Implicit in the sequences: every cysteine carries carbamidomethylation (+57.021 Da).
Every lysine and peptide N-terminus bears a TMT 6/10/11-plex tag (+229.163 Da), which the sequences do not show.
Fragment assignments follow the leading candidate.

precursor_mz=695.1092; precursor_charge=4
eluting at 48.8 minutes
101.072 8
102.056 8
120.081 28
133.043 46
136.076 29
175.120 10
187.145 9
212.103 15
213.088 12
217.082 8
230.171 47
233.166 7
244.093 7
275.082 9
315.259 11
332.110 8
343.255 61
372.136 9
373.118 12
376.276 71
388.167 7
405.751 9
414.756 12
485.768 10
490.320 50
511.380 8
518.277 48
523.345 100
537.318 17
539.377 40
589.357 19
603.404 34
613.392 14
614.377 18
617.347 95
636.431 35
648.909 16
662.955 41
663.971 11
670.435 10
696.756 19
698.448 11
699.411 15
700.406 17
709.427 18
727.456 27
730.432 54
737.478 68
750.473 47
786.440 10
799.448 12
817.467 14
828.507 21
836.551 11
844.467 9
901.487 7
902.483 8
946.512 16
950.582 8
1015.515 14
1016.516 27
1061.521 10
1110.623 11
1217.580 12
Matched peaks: [(523.345, "y2"), (617.347, "b4"), (376.276, "y1"), (737.478, "y4"), (730.432, "b5"), (518.277, "b3"), (230.171, "tag ion"), (133.043, "Imm-C(cam)"), (636.431, "y3"), (136.076, "Imm-Y"), (120.081, "Imm-F"), (946.512, "b7"), (817.467, "b6"), (799.448, "b6-H2O"), (836.551, "y5"), (1110.623, "y7"), (1061.521, "b8"), (275.082, "internal CN"), (101.072, "Imm-Q"), (217.082, "internal SE"), (950.582, "y6"), (102.056, "Imm-E"), (332.110, "internal SED"), (244.093, "internal DQ"), (388.167, "internal LCN")]
Leading candidate: SSNVLSEDQDSYLCNVTLFK
Assignment confidence: 99%
Elemental formula: C115[13C]8H195N27[15N]2O41S
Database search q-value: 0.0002
Residues the ladder does not order: S1-N3, Q9-L13
Probable second peptide in the scan: VDGLLTCCSVFINK, charge 3, m/z 695.38; its peaks: y2 490.320, y3 603.404, b4 614.377, b5 727.456, y4 750.473, b6 828.507

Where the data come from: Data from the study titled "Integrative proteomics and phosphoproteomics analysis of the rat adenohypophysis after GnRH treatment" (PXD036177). Sample species: Rattus norvegicus. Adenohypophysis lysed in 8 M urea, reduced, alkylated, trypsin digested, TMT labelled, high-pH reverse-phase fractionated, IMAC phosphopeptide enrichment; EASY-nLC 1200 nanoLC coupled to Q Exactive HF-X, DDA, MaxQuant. Sample conditions: material: adenohypophysis; multiplexed conditions: negative control and GnRH (gonadorelin) treated. The digestion used trypsin. Fragmented by HCD.